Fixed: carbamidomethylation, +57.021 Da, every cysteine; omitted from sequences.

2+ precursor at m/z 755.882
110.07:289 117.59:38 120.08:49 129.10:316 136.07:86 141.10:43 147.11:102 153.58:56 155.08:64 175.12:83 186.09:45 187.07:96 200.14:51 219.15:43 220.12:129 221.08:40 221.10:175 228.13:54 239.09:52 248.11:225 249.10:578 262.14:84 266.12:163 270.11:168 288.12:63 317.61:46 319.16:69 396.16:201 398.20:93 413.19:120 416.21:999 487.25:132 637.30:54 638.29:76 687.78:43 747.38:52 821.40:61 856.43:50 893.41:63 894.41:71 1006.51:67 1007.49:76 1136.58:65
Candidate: QHFLEAANLAPGDK
Estimated probability: 0.99
Other candidates: none close
Mods: none; Bonds covered: 7 of 13; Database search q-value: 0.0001; Precursor neutral mass: 1509.749 Da
Peak assignments: 110.07 is imm. H; 120.08 is imm. F; 129.10 is y1-H2O; 147.11 is y1; 155.08 is internal PG; 186.09 is internal AN; 200.14 is internal NL-CO; 228.13 is internal NL; 248.11 is b2-H2O; 249.10 is b2-NH3; 262.14 is y2; 266.12 is b2; 270.11 is internal PGD; 319.16 is y3; 396.16 is b3-NH3; 398.20 is y4-H2O; 413.19 is b3; 416.21 is y4; 487.25 is y5; 638.29 is b5-NH3; 893.41 is b8-H2O; 894.41 is b8-NH3; 1006.51 is b9-H2O; 1007.49 is b9-NH3

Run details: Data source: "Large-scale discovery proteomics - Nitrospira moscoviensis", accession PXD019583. Sample from Nitrospira moscoviensis. Proteolysis: trypsin. Acquisition instrument: Q Exactive.